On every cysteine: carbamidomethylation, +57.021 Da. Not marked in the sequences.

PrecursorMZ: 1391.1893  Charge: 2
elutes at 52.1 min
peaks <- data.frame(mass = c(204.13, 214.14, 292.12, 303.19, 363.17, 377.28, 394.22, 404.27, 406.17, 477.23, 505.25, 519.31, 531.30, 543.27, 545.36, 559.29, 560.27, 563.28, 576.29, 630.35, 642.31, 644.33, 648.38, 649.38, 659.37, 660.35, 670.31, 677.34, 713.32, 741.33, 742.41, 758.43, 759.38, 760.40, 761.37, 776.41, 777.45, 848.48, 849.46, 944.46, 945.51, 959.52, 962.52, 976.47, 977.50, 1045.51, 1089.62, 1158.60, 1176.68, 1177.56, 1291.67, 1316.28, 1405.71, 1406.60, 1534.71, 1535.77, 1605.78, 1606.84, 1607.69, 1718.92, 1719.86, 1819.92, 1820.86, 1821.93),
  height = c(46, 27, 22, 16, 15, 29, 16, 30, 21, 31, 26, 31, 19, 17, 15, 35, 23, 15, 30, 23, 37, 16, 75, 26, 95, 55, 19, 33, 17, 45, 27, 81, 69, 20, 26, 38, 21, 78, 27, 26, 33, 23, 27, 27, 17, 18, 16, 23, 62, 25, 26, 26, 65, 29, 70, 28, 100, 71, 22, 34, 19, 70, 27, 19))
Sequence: VNYQATVWTLAENDSLQSIEDTVGK
ID confidence: very strong
Modifications: none
Formula: C121H189N31O44
Error: +4.9 ppm
Backbone bonds with an ion: 21 of 24
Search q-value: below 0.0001
Neutral mass: 2780.364 Da
Labelled peaks:
204.13	y2
214.14	b2
303.19	y3
377.28	b3
404.27	y4
477.23	a4
505.25	b4
519.31	y5
559.29	b5-NH3
576.29	b5
630.35	y6-H2O
648.38	y6
659.37	b6-H2O
677.34	b6
758.43	b7-H2O
761.37	y7
776.41	b7
777.45	b7 M+1
848.48	y8
849.46	y8 M+1
944.46	b8-H2O
945.51	b8-NH3
959.52	y9-NH3
962.52	b8
976.47	y9
977.50	y9 M+1
1045.51	b9-H2O
1089.62	y10
1158.60	b10-H2O or y11-H2O
1176.68	y11 or b10
1291.67	y12
1405.71	y13
1406.60	y13 M+1
1534.71	y14
1535.77	y14 M+1
1605.78	y15
1606.84	y15 M+1
1718.92	y16
1719.86	y16 M+1
1819.92	y17
1820.86	y17 M+1

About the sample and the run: The sample derives from Nitrosopumilus maritimus SCM1. The sample: strain: SCM1; material: whole cells; medium: trace metal clean medium with 1 mM ammonia. The digest was prepared with trypsin. Acquired on Orbitrap Fusion. Fragment masses are of low resolution, good to about 0.5 m/z.